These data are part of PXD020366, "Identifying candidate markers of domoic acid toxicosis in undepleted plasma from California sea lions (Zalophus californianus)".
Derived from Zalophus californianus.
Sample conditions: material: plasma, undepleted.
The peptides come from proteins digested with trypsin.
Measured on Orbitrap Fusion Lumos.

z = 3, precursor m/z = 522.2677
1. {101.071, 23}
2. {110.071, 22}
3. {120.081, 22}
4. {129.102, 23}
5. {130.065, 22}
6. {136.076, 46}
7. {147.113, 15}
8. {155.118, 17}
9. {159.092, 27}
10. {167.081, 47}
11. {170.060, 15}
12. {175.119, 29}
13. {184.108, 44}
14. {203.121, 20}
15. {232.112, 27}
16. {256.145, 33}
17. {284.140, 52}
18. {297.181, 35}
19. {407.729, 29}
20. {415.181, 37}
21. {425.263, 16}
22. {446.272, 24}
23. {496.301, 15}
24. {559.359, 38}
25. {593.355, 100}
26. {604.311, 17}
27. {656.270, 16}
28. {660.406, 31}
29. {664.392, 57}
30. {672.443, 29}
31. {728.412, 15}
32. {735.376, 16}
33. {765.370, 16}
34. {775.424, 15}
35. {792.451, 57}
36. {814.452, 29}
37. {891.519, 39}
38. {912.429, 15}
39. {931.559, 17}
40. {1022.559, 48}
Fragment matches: 175.119: y1 +R, 425.263: y3 +HL, 496.301: y4 +A, 593.355: y5 +P, 297.181: y5++, 664.392: y6 +A, 792.451: y7 +Q, 891.519: y8 +V, 1022.559: y9 +M, 775.424: y7-NH3, 656.270: b5-H2O, 101.071: a1, 232.112: a2, 256.145: int PW-CO, 284.140: int PW, 415.181: int MPW, 110.071: immonium H, 159.092: immonium W
Candidates, best first: {"QMPWMVQAPAHLR": 0.99}
Theoretical neutral mass: 1563.7803 Da; Precursor error: +0.6 ppm; From protein: Progranulin (GRN, A0A6J2B2A2); Protein positions: 335-347; Observed mass: 1563.781 Da; Residues the ladder does not order: Q1-W4, H11-L12